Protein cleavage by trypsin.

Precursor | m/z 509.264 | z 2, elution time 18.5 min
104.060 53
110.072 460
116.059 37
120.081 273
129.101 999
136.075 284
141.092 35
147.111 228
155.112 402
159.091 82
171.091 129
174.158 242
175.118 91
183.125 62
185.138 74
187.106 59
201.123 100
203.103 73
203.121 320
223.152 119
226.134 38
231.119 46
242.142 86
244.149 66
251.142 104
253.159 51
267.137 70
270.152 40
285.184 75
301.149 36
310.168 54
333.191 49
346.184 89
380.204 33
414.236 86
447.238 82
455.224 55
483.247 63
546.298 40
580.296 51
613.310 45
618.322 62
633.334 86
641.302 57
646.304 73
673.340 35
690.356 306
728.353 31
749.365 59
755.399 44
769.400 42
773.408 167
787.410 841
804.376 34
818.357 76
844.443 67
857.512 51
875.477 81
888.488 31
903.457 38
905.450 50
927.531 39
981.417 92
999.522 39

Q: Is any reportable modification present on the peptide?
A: None.

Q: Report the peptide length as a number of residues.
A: The peptide has 9 residues.

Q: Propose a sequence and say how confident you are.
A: {"VMPGSVNWK": "almost certain"}

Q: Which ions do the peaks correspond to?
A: {"y1-H2O": 129.101, "y7": 787.410, "a2": 203.121, "y6": 690.356, "y1": 147.111, "y5": 633.334, "y3": 447.238, "imm W": 159.091, "int. PGSVNW": 641.302, "int. PGSVN": 455.224, "y2": 333.191, "b2": 231.119, "y7-H2O": 769.400, "y4": 546.298, "int. SVN": 301.149, "y6-NH3": 673.340}
Looks chimeric with: HLFFYGDYHGNR (3+), giving y1 175.118, y3 346.184, y5 646.304, y7 818.357, y8 981.417